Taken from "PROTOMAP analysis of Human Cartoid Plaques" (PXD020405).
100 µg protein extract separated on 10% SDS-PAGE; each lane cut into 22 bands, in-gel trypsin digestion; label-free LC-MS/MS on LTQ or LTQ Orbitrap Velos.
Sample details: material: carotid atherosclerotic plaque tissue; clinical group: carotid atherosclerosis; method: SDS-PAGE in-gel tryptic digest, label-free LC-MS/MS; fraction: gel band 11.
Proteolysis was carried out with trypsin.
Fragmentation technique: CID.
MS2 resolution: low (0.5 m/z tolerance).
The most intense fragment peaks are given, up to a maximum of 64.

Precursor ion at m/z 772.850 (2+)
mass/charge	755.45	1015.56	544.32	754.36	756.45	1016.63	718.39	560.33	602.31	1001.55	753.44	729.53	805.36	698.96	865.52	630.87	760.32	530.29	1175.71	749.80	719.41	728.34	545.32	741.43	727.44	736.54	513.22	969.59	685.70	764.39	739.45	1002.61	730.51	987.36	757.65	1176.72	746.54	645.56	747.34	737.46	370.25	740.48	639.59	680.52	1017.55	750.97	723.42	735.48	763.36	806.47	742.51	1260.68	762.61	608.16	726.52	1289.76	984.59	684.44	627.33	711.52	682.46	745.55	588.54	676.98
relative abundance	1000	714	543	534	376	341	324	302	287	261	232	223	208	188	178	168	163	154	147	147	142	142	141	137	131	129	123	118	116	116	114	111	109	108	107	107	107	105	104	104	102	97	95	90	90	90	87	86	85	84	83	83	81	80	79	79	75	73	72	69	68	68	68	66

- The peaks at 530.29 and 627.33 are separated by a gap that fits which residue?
  Subtraction gives 97.04, which matches the residue mass of proline (P) (97.05).

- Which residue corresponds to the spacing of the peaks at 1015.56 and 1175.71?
  The observed gap, 160.15, agrees with the residue mass of cysteine (C) with carbamidomethylation, 160.03.

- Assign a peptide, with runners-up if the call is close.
  SPANC[+57.0215]PLSC[+71.0371]PANSR
Conf.: fairly high, 90%

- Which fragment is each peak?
  b4 = 370.25; b5-17 = 513.22; b5 = 530.29; y5 = 544.32; y5 M+1 = 545.32; y10^2 = 588.54; b6 = 627.33; y11^2 = 645.56; y6 = 718.39; y6 M+1 = 719.41; b7-17 = 723.42; y13^2 = 729.53; y7 = 805.36; y7 M+1 = 806.47; b9-17 = 984.59; b9 = 1001.55; b9 M+1 = 1002.61; y9 = 1015.56; y9 M+1 = 1016.63; y10 = 1175.71; y10 M+1 = 1176.72; y11 = 1289.76